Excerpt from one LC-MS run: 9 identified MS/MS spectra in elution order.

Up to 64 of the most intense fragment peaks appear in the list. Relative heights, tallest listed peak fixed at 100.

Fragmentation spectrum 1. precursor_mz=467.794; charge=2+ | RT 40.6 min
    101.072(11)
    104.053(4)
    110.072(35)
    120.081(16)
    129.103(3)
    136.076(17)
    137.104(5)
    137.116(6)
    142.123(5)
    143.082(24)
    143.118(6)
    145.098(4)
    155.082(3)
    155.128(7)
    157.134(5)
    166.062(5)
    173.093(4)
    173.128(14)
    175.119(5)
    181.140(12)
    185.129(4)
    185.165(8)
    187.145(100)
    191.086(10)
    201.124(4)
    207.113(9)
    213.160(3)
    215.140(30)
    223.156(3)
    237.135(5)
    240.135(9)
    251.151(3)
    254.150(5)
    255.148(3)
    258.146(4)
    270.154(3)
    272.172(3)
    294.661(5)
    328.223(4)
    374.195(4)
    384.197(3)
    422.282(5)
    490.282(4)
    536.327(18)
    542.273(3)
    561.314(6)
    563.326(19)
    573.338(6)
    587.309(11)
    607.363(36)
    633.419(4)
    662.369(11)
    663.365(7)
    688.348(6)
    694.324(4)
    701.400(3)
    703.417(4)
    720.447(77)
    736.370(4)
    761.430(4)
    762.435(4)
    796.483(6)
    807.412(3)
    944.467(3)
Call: TILANGALR[+6.0201]
Confidence: almost certain
Mods: a heavy SILAC label on R9
Fragment ions: 157.13: internal LA-CO; 181.14: y1; 185.13: internal LA; 187.15: a2; 215.14: b2; 328.22: b3; 422.28: y4; 536.33: y5; 607.36: y6; 703.42: y7-NH3; 720.45: y7

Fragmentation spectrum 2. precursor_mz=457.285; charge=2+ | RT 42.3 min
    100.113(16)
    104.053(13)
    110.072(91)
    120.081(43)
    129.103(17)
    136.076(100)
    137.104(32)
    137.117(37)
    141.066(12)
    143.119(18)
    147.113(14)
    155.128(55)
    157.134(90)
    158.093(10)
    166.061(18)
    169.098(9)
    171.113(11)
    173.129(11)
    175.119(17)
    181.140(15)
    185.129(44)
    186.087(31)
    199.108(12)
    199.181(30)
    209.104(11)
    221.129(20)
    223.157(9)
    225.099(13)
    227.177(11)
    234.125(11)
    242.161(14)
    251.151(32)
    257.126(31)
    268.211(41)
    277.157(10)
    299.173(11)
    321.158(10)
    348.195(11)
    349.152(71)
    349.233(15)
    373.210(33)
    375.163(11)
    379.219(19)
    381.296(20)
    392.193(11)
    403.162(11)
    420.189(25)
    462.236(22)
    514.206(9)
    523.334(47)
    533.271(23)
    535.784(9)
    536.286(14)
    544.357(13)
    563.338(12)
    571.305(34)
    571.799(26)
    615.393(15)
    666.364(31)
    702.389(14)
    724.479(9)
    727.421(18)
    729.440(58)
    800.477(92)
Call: IANAYIIK[+8.0142]
Confidence: almost certain
Mods: a heavy SILAC label on K8
Fragment ions: 136.08: immonium Y; 137.12: y1-H2O; 155.13: y1; 157.13: a2; 185.13: b2; 257.13: internal ANA; 268.21: y2; 299.17: b3; 348.20: internal AYI; 349.15: internal NAY; 381.30: y3; 420.19: internal ANAY; 462.24: internal NAYI; 533.27: b5; 544.36: y4; 615.39: y5; 729.44: y6; 800.48: y7

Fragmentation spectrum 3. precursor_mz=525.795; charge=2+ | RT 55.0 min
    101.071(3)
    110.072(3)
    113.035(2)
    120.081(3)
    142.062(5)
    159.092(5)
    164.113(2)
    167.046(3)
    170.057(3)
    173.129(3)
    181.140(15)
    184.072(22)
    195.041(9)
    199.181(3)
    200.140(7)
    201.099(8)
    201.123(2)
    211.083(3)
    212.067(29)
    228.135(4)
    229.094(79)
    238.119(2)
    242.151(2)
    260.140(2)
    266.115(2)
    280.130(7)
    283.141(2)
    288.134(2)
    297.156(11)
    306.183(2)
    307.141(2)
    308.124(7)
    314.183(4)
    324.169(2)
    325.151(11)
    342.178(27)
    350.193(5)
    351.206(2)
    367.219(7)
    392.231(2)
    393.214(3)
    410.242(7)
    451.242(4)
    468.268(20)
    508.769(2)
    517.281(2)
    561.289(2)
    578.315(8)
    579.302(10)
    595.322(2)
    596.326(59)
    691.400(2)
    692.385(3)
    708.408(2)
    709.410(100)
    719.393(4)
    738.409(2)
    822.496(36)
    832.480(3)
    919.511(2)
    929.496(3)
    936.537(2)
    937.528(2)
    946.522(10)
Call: NNIIQTWR[+6.0201]
Confidence: almost certain
Mods: a heavy SILAC label on R8
Fragment ions: 101.07: immonium Q; 159.09: immonium W; 164.11: y1-NH3; 181.14: y1; 200.14: internal NI-CO; 201.10: a2; 211.08: b2-H2O; 212.07: b2-NH3; 228.14: internal NI; 229.09: b2; 242.15: internal IQ; 260.14: internal TW-CO; 288.13: internal TW; 314.18: a3; 324.17: b3-H2O; 325.15: b3-NH3; 342.18: b3; 350.19: y2-NH3; 367.22: y2; 451.24: y3-NH3; 468.27: y3; 517.28: precursor-NH3++; 578.32: y4-H2O; 579.30: y4-NH3; 596.33: y4; 691.40: y5-H2O; 692.39: y5-NH3; 709.41: y5; 822.50: y6; 919.51: y7-NH3; 936.54: y7

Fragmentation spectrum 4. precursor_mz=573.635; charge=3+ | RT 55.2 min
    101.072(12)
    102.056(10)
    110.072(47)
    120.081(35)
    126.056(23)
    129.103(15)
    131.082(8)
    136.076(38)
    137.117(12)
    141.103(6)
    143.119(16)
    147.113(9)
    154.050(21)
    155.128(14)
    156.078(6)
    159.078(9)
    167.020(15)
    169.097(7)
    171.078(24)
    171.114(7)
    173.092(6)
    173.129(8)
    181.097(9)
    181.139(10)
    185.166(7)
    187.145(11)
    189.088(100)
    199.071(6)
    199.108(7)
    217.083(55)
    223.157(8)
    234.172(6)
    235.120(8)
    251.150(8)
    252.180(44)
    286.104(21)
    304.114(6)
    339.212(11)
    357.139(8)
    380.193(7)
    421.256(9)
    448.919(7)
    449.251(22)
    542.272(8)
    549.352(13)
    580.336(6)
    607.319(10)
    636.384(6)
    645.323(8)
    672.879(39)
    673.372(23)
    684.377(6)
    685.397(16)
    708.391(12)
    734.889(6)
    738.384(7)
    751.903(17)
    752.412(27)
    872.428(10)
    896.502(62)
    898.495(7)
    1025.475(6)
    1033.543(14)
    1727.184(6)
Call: SESAPTLHPYSPLSPK[+8.0142]
Confidence: almost certain
Mods: a heavy SILAC label on K16
Fragment ions: 102.06: immonium E; 110.07: immonium H; 131.08: internal SA-CO; 136.08: immonium Y; 137.12: y1-H2O; 141.10: internal AP-CO; 155.13: y1; 159.08: internal SA; 169.10: internal AP; 171.11: internal PT-CO; 181.10: internal PT-H2O; 189.09: a2; 199.07: b2-H2O; 199.11: internal PT; 217.08: b2; 223.16: internal LH-CO; 235.12: internal HP; 251.15: internal LH; 252.18: y2; 286.10: b3-H2O; 304.11: b3; 339.21: y3; 357.14: b4-H2O; 449.25: internal PTLH; 549.35: y5; 636.38: y6; 645.32: internal PYSPLS; 672.88: y12++; 708.39: y13++; 751.90: y14++; 896.50: y8; 1033.54: y9

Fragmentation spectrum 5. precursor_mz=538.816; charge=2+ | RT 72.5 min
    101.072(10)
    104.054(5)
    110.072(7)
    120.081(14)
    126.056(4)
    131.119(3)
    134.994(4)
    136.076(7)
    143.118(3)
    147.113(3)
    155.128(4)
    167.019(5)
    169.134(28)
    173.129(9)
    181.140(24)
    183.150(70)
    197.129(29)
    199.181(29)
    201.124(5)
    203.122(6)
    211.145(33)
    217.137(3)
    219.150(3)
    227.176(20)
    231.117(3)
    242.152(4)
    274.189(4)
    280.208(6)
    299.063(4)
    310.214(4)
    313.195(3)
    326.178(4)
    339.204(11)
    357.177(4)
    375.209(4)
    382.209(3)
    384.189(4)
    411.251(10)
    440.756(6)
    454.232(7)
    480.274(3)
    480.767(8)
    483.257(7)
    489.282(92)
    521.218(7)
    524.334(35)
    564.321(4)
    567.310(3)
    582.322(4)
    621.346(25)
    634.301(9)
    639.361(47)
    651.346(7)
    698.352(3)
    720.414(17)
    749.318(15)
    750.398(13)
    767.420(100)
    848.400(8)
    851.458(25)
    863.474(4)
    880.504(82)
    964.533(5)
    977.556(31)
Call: VPLQDLMVR[+6.0201]
Confidence: almost certain
Mods: a heavy SILAC label on R9
Fragment ions: 101.07: immonium Q; 104.05: immonium M; 169.13: a2; 181.14: y1; 183.15: internal PL-CO; 197.13: b2; 203.12: internal MV-CO; 211.15: internal PL; 231.12: internal MV; 242.15: internal LQ; 280.21: y2; 310.21: b3; 339.20: internal PLQ; 357.18: internal LQD; 375.21: y6-H2O++; 411.25: y3; 440.76: y7++; 454.23: internal PLQD; 480.27: y8-H2O++; 480.77: y8-NH3++; 489.28: y8++; 524.33: y4; 621.35: y5-H2O; 639.36: y5; 698.35: internal PLQDLM; 750.40: y6-NH3; 767.42: y6; 863.47: y7-NH3; 880.50: y7; 977.56: y8

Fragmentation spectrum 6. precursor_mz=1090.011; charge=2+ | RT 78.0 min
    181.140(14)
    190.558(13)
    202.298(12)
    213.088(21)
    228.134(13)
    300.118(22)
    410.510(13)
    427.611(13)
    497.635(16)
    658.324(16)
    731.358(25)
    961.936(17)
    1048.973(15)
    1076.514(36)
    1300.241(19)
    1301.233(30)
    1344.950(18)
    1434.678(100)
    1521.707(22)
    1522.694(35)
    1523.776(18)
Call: LGSPDSTSPSSSPTFWNYSR[+6.0201]
Confidence: highly likely
Mods: a heavy SILAC label on R20
Fragment ions: 181.14: y1; 213.09: internal PD; 300.12: internal SPD; 731.36: y5; 1434.68: y12; 1521.71: y13

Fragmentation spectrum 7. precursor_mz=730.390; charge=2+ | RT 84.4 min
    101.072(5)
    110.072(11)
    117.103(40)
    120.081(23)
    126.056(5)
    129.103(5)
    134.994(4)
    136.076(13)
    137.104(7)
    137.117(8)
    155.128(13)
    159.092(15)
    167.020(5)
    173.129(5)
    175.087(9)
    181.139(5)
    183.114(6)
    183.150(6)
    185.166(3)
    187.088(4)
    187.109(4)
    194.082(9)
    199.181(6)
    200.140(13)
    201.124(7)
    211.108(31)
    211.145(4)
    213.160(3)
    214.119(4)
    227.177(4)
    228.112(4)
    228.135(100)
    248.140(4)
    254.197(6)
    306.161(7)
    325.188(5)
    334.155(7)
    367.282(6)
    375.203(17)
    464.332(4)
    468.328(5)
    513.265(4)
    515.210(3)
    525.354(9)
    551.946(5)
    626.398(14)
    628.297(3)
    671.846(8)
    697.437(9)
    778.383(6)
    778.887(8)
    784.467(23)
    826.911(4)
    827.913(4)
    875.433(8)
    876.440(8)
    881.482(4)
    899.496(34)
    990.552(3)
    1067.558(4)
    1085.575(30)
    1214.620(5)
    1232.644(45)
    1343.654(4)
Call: VQFWDSATGTLVK[+8.0142]
Confidence: almost certain
Mods: a heavy SILAC label on K13
Fragment ions: 101.07: immonium Q; 120.08: immonium F; 137.12: y1-H2O; 155.13: y1; 159.09: immonium W; 185.17: internal LV-CO; 200.14: a2; 211.11: b2-NH3; 213.16: internal LV; 228.14: b2; 254.20: y2; 306.16: internal FW-CO; 334.16: internal FW; 367.28: y3; 375.20: b3; 468.33: y4; 525.35: y5; 626.40: y6; 671.85: y12-H2O++; 697.44: y7; 784.47: y8; 881.48: y9-H2O; 899.50: y9; 1067.56: y10-H2O; 1085.58: y10; 1232.64: y11

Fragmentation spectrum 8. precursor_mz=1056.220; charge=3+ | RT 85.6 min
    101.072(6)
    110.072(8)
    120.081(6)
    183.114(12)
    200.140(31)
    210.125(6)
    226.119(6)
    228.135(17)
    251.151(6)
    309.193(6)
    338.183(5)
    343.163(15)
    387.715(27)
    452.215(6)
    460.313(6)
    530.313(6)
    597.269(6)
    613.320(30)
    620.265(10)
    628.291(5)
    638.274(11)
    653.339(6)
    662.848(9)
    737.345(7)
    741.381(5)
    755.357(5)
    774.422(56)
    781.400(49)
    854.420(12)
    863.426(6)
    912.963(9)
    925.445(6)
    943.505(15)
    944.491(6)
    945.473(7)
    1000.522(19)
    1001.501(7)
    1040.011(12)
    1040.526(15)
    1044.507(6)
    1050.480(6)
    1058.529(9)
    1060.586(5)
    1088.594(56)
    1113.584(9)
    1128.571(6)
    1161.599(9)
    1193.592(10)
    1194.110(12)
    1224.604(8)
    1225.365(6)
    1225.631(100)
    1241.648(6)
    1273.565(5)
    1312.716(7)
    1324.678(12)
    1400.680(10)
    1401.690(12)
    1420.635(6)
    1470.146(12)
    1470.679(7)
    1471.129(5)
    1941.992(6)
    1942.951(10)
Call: HISPAFQPPLPPTDGSTVVPAGPEPPPQSSR[+6.0201]
Confidence: highly likely
Mods: a heavy SILAC label on R31
Fragment ions: 101.07: immonium Q; 110.07: immonium H; 120.08: immonium F; 226.12: internal QP; 251.15: b2; 338.18: b3; 387.72: y7++; 452.22: internal PAGPE; 613.32: y12++; 653.34: b6; 662.85: y13++; 741.38: b14-NH3++; 774.42: y7; 781.40: b7; 863.43: b17-H2O++; 912.96: b18-H2O++; 1000.52: y9; 1040.01: y21++; 1040.53: y10-NH3; 1088.59: b10; 1128.57: y11; 1225.63: y12; 1324.68: y13; 1941.99: b19

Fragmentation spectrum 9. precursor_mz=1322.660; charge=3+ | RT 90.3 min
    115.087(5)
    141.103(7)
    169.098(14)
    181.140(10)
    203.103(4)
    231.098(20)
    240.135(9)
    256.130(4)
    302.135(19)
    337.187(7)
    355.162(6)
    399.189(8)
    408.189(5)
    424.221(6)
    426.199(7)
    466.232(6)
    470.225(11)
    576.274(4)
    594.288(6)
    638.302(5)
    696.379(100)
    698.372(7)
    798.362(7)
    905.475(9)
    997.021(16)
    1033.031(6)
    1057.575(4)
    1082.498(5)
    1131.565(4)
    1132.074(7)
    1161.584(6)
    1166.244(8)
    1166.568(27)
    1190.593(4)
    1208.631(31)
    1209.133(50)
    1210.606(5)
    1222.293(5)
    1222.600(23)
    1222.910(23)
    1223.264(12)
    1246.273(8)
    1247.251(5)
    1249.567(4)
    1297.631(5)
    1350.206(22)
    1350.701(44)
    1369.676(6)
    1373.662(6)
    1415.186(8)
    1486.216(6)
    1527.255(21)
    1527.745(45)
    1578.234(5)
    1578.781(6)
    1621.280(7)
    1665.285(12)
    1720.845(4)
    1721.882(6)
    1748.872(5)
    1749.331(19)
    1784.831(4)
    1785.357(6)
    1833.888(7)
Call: TEAPAPASSTPQEPWPGPTAPSPTSR[+6.0201]PPWAVDPAFAER[+6.0201]
Confidence: highly likely
Mods: a heavy SILAC label on R26 and a heavy SILAC label on R38
Fragment ions: 181.14: y1; 203.10: a2; 231.10: b2; 240.14: internal APA; 256.13: y4-NH3++; 302.14: b3; 337.19: internal APAP; 355.16: internal PQE; 399.19: b4; 424.22: internal PAPAS; 470.23: b5; 696.38: y6; 997.02: y18++; 1208.63: y23++; 1209.13: y23++ 13C; 1249.57: b13-H2O; 1350.21: y25++; 1350.70: y25++ 13C; 1527.26: y28++; 1527.75: y28++ 13C; 1748.87: y33++; 1784.83: b18-NH3

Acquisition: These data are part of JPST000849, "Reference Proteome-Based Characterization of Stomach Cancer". The biological source of the sample is Homo sapiens. Sample conditions: strain: SNU-16; material: cells; health: stomach cancer; fraction: fraction 6. Enzymatic digestion was performed using trypsin. Spectra from Q Exactive, fragmentation method HCD.